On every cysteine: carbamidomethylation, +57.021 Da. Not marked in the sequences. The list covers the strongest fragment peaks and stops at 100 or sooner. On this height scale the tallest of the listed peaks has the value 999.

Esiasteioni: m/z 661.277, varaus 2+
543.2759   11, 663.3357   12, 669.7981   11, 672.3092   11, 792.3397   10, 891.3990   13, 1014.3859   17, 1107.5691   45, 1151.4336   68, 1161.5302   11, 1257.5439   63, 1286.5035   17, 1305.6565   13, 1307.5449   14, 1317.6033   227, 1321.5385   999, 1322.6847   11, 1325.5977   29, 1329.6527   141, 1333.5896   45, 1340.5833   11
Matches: {"GLHCM[Oxidation]CTVGDR": "60%", "something unlisted": "40%"}
Precursor neutral mass: 1320.539 Da
What each peak is:
precursor	1321.5385
y9	1151.4336
y8	1014.3859

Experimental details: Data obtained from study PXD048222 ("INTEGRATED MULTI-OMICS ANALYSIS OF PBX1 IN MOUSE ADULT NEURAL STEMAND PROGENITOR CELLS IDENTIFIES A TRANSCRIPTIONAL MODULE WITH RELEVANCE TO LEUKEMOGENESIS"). The sample material stems from Mus musculus. Digest: trypsin. The mass spectrometer used for acquisition was timsTOF Pro 2. Peaks come from MaxQuant's processed lists, in which most multiply charged fragments are given as 1+.